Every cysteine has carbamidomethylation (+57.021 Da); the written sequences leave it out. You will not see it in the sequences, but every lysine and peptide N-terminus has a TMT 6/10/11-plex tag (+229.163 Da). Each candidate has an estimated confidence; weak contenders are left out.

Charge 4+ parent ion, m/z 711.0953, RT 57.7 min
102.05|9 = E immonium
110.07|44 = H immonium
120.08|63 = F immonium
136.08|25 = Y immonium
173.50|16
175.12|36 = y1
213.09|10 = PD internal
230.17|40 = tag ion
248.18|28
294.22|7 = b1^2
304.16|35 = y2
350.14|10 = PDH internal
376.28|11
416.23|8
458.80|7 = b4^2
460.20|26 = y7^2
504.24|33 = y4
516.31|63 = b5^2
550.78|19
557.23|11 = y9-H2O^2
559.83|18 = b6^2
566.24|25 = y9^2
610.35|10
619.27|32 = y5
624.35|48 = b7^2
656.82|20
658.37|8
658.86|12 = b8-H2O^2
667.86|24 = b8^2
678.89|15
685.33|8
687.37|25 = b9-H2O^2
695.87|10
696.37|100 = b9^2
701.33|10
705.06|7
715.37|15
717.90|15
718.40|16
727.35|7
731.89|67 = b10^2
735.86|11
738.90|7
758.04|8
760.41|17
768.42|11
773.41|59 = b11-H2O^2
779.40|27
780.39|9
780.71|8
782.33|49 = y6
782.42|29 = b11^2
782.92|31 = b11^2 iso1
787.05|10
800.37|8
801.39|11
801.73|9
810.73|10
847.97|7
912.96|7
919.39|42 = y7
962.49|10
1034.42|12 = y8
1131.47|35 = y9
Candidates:
- KISEDSESGATFPDHYDAEER, 0.99
Molecular formula: C116[13C]8H187N29[15N]2O45; Monoisotopic mass: 2840.3506 Da; Error: +0.5 ppm; Explained intensity: 72%; Protein: Inactive ADP-ribosyltransferase ARH2 (ADPRHL1, A0A4X1U197); Order not shown by the fragments: I2-E4, A18-E19

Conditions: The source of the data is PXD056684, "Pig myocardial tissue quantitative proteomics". The sample comes from Sus scrofa domesticus. Conditions of this sample: strain: Large White; material: myocardial tissue. Digestion: trypsin. Note that the data were acquired on Orbitrap Fusion with HCD fragmentation.